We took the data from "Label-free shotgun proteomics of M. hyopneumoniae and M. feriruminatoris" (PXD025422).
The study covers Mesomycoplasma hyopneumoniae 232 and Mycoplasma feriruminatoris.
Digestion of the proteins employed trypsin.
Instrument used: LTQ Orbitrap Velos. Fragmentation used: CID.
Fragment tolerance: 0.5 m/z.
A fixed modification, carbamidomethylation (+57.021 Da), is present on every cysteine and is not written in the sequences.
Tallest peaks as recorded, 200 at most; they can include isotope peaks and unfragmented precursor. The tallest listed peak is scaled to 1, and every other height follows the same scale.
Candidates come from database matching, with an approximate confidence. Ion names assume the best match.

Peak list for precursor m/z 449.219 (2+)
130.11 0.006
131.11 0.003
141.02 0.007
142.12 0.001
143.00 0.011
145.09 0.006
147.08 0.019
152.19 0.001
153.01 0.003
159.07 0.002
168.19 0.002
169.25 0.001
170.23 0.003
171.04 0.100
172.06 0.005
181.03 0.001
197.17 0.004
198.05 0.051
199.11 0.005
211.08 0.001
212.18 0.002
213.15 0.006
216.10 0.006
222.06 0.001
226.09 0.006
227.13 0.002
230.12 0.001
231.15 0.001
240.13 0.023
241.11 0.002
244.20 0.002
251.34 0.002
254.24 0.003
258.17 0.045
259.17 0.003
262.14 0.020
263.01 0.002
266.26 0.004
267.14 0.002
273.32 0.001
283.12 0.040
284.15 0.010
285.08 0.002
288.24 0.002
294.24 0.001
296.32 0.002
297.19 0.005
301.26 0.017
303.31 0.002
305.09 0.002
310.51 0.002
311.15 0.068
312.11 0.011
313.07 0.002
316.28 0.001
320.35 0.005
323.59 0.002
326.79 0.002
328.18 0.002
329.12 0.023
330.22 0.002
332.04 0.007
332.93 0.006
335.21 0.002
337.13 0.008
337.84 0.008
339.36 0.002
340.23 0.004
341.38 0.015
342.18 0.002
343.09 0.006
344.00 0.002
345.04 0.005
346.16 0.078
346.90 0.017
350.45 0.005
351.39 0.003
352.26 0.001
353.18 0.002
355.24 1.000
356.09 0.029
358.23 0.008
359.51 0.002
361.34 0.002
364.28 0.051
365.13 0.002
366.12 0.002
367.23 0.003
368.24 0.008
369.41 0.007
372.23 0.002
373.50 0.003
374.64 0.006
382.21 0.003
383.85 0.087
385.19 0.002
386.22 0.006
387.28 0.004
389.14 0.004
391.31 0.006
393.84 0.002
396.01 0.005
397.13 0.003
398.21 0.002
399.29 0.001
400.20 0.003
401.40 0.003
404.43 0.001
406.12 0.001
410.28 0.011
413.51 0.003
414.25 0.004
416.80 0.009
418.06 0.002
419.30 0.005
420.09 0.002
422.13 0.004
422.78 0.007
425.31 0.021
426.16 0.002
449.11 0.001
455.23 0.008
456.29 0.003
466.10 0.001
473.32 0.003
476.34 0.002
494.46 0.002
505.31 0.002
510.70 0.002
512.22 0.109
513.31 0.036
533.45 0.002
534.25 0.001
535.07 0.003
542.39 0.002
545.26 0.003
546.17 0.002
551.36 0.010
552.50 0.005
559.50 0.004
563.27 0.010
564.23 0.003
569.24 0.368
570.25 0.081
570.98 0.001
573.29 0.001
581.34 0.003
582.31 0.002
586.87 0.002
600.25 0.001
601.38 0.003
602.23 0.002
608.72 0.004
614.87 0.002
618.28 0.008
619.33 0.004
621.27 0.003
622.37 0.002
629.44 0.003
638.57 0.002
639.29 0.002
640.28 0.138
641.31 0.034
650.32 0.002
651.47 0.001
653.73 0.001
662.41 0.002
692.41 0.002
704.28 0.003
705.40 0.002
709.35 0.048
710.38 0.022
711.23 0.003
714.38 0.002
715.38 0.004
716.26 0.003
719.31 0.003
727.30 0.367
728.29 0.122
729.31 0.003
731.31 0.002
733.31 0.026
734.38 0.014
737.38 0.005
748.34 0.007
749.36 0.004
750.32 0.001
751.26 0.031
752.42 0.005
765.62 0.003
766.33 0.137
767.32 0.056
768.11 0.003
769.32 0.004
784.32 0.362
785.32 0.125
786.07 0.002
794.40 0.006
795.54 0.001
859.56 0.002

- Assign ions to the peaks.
  y3 +YDK at 425.31, y4 +S at 512.22, y5 +G at 569.24, y6 +A at 640.28, y7 +S at 727.30, y7^2 at 364.28, y8 +G at 784.32, b2 +IG at 171.04, b3 +S at 258.17, b4 +A at 329.12, b8 at 751.26, y7-18 at 709.35, y7-18^2 at 355.24, y8-18 at 766.33, y8-18^2 at 383.85, b3-18 at 240.13, b4-18 at 311.15, b8-18 at 733.31, y3 M+1 at 426.16, y4 M+1 at 513.31, y5 M+1 at 570.25, y6 M+1 at 641.31, y7 M+1 at 728.29, b8-18 M+1 at 734.38, b8 M+1 at 752.42, y8 M+1 at 785.32

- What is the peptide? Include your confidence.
  #1 IGSAGSYDK: firm, 99%

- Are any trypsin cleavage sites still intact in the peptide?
  No missed cleavages.

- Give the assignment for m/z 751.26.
  The peak at m/z 751.26 is the ion b8, which here means the first 8 residues (IGSAGSYD), charge 1+.

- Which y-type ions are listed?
  y3, y4, y5, y6, y7 and y8.

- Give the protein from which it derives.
  Uridine phosphorylase (deoD, Q601A5, Mesomycoplasma hyopneumoniae), residues 88 to 96.